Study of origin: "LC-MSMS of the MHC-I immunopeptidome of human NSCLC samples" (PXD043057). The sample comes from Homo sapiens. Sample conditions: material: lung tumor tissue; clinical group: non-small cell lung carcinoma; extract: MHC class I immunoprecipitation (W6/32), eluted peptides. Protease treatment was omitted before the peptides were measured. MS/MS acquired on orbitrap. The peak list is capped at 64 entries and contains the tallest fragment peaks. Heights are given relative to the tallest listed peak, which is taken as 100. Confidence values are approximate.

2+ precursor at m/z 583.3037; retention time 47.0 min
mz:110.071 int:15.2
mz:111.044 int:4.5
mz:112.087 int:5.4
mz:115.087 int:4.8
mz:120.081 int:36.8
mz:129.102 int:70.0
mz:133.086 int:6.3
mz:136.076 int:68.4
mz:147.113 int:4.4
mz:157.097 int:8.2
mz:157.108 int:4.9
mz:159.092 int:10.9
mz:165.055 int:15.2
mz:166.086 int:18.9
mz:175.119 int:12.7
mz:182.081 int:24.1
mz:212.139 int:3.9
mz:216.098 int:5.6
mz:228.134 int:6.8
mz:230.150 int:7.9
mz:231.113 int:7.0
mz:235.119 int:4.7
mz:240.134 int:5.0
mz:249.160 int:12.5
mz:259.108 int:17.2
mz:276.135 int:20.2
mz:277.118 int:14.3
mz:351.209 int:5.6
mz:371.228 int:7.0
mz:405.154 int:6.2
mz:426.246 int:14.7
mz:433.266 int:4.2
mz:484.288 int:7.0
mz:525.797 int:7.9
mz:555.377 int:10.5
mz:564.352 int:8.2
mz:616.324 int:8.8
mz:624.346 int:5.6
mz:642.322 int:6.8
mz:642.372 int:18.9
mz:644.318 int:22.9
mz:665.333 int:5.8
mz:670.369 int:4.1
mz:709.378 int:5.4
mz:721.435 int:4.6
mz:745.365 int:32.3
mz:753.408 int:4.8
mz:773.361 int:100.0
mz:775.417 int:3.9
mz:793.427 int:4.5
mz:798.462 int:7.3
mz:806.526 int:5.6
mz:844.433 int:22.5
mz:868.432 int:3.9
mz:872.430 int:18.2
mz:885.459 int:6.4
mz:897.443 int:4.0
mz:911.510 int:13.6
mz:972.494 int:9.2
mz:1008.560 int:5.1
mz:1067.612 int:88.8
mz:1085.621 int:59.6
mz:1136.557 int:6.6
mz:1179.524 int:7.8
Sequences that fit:
1. KQVQWTNVY (prob. 0.90)
Mods: none; Theoretical neutral mass: 1164.5928 Da; Intensity explained: 16%; Cleavages seen: 4 of 8; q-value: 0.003; Observed mass: 1164.593 Da; Residues the ladder does not order: K1-Q4, T6-N7
Assignments: 182.081 = y1 +Y, 484.288 = b4, 670.369 = b5 +W, 885.459 = b7 +TN, 240.134 = b2-NH3, 753.408 = b6-H2O, 868.432 = b7-NH3, 642.372 = a5, 136.076 = imm. Y, 159.092 = imm. W